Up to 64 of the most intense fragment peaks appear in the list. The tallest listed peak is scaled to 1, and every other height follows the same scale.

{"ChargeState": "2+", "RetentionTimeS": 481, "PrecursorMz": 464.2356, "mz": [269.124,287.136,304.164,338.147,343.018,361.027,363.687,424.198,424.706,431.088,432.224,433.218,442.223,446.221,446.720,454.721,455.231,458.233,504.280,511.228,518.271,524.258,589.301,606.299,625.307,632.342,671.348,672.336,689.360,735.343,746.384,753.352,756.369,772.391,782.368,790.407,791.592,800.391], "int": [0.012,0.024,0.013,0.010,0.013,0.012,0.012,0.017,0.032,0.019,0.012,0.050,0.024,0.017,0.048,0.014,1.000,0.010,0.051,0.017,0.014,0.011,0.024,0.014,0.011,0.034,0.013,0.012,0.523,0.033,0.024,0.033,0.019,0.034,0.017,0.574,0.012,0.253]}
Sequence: HTGQSIER
How sure: almost certain
Elemental formula: C37H62N14O14
Calculated mass: 926.4570 Da
Error: -0.4 ppm
Share of listed intensity explained: 78%
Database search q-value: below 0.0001
Protein's organism: Myxococcus xanthus
Explained peaks:
  455.231 parent-18^2+
  790.407 y7
  689.360 y6
  504.280 y4
  772.391 y7-18
  632.342 y5
  753.352 b7
  735.343 b7-18
  287.136 y2-17
  511.228 b5
  424.198 b4
  606.299 b6-18
  671.348 y6-18
  304.164 y2
  672.336 y6-17

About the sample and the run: This sample is of Myxococcus xanthus origin. Conditions of this sample: material: cells; treatment: biotin 100 µM and cephalexin 35 µg/ml; time: 4 h; medium: 1% CTT liquid medium; extract: streptavidin enrichment of biotinylated proteins, on-bead tryptic digest. Digestion of the proteins employed trypsin. The instrument in this experiment was Orbitrap Exploris 480; ions were fragmented by HCD.